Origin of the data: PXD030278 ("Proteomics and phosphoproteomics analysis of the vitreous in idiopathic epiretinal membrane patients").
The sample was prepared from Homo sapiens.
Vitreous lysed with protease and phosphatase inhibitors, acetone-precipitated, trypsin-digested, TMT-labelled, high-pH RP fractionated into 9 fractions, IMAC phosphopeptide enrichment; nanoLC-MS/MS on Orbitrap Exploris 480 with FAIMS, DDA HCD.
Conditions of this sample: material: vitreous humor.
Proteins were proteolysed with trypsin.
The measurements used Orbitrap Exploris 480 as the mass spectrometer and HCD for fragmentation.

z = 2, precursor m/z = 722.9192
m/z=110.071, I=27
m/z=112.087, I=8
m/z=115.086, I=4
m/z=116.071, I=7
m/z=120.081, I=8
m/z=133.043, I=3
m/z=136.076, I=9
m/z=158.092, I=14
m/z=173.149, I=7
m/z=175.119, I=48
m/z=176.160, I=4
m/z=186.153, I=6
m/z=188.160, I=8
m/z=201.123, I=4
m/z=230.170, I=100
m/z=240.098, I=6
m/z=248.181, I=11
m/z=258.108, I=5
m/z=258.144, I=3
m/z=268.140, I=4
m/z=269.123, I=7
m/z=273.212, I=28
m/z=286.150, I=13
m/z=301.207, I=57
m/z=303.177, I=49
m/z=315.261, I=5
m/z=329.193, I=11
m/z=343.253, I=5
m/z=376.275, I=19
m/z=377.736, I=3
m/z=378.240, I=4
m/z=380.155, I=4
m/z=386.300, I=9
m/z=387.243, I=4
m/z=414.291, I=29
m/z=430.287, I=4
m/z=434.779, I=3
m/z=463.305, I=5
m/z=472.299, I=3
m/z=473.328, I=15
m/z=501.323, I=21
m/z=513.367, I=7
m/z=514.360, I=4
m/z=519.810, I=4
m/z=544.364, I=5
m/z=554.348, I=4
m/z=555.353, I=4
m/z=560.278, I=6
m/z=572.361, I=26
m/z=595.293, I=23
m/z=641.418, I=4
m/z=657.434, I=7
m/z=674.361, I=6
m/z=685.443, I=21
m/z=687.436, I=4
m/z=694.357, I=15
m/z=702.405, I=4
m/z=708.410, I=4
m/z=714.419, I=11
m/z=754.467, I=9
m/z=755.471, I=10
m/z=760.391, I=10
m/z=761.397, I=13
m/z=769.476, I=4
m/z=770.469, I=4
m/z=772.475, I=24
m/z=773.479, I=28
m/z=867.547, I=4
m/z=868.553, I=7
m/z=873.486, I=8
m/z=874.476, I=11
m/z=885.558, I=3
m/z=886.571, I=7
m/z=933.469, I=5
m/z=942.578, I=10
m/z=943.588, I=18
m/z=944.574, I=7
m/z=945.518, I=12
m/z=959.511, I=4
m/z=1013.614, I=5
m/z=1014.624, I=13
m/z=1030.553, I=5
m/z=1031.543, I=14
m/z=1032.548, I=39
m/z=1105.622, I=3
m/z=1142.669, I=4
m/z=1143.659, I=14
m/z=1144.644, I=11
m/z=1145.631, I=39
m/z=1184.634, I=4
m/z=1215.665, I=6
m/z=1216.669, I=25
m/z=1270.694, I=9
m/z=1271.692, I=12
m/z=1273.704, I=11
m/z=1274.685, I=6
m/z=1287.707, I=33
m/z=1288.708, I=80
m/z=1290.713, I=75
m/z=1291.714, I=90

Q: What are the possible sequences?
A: (tmt)-ALSALSLGAEQR (99%)

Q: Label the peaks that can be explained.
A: 112.087 (imm. R-NH3), 158.092 (y1-NH3), 175.119 (y1), 230.170 (cleaved tag), 240.098 (internal GAE-H2O), 258.108 (internal GAE), 258.144 (internal SLG), 273.212 (a1), 286.150 (y2-NH3), 301.207 (b1), 303.177 (y2), 386.300 (a2), 414.291 (b2), 473.328 (a3), 501.323 (b3), 544.364 (a4), 554.348 (b4-H2O), 560.278 (y5), 572.361 (b4), 685.443 (b5), 754.467 (b6-H2O), 760.391 (y7), 772.475 (b6), 867.547 (b7-H2O), 873.486 (y8), 885.558 (b7), 942.578 (b8), 1013.614 (b9), 1031.543 (y10), 1142.669 (b10)

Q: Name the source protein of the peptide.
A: Pigment epithelium-derived factor (SERPINF1, P36955), residues 88 to 99 (not unique: other genes encoding it, 1).

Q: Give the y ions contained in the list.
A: y1, y2, y5, y7, y8 and y10.

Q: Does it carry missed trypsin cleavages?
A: None were missed.